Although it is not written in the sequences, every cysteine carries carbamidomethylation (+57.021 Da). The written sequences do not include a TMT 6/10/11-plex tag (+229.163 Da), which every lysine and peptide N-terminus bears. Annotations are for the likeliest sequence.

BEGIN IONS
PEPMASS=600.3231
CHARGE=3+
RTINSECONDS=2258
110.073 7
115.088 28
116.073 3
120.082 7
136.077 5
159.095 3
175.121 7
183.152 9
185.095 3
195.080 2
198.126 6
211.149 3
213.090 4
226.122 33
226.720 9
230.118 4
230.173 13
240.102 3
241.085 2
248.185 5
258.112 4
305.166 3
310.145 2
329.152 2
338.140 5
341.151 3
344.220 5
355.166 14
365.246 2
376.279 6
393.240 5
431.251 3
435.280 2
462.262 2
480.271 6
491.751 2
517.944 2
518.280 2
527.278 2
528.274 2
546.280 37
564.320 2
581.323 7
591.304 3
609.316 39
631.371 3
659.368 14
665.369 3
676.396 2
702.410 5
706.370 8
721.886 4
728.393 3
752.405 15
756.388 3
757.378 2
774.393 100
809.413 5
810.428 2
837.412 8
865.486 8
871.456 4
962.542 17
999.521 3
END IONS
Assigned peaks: 120.08 [imm(F)] | 136.08 [imm(Y)] | 175.12 [y1] | 230.17 [tag ion] | 305.17 [y2-NH3] | 365.25 [a1] | 393.24 [b1] | 435.28 [y3] | 462.26 [b2-H2O] | 480.27 [b2] | 528.27 [internal-PLSTE] | 564.32 [y4] | 581.32 [a3] | 591.30 [b3-H2O] | 609.32 [b3] | 665.37 [y5] | 706.37 [b4] | 752.41 [y6] | 809.41 [a5] | 810.43 [a5 13C] | 837.41 [b5] | 865.49 [y7] | 962.54 [y8]
Putative IDs:
1) YSEPMPLSTELFR | 0.99
Modified residues: only the fixed ones | Precursor mass error: +16.7 ppm | Explained intensity: 33% | Precursor neutral mass: 1797.947 Da

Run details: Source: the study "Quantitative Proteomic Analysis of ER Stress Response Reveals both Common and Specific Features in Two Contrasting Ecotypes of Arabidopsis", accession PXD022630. In terms of species, the sample is from Arabidopsis thaliana. The sample: material: whole seedlings. Protease used: trypsin. Instrument: Q Exactive, HCD.